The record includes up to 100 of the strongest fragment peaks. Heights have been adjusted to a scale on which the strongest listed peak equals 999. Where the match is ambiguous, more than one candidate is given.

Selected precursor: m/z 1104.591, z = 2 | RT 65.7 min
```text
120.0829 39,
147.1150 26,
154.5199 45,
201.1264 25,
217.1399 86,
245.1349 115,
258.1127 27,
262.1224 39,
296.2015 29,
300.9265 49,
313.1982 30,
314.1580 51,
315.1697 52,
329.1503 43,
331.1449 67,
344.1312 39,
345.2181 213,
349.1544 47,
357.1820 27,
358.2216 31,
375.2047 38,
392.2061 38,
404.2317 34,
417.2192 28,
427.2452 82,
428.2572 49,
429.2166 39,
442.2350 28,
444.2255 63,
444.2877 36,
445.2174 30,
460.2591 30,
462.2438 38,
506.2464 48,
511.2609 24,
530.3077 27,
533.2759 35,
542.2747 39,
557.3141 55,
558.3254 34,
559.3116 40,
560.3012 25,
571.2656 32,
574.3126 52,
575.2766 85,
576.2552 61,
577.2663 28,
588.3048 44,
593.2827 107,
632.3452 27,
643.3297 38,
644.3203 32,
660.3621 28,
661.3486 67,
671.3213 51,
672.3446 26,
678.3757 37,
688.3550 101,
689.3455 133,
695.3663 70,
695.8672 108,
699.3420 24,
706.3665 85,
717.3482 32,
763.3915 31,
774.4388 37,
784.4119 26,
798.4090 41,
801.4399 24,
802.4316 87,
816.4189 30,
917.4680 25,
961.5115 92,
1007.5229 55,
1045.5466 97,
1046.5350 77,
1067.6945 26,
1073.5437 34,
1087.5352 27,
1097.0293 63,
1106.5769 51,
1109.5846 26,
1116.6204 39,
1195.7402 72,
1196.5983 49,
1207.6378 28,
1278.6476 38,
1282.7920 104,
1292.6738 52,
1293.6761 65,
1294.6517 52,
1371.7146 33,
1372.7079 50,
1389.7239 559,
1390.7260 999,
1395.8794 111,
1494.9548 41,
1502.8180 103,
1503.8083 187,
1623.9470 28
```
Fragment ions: y1 +K 147.12, y3 +PT 345.22, y5 +NE 588.30, y8 +PYL 961.51, y11 +PSF 1292.67, y12 +P 1389.72, y12^2 695.37, y13 +L 1502.82, b2 +MI 245.13, b3 +F 392.21, b4 +N 506.25, b5 +S 593.28, b6 +I 706.37, y12-18 1371.71, y12-17 1372.71, b5-18 575.28, b5-17 576.26, b6-18 688.36, b6-17 689.35, b7-18 801.44, b7-17 802.43, a2 217.14, a6 678.38, internal-NSI 315.17, internal-FNS-18 331.14, internal-FNS 349.15, internal-LNE 357.18, internal-IFN 375.20, internal-NSIL 428.26, internal-PPSF 429.22, internal-IFNS 462.24, Imm-F 120.08, y12^2+i 695.87, y11+i 1293.68, y13+i 1503.81
Likeliest peptide: MIFNSILPPSFPYLNEPTK
Posterior probability: 99%
PTMs: none
Theoretical neutral mass: 2207.1337 Da
Matched intensity: 45%
Cleavages seen: 11 of 18
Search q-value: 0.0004
From protein: DNA-directed RNA polymerase subunit beta' (rpoC, P77839)
Location: 565-583
Order taken from the database: M1-I2, P9-F11, P12-L14, N15-E16, P17-T18

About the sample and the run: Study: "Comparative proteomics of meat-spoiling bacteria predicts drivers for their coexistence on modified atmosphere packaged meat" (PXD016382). Sample conditions: material: bacterial cells; medium: meat simulation medium; time: exponential growth phase. Cleaved with trypsin. Instrument and fragmentation method: Q Exactive HF-X, HCD.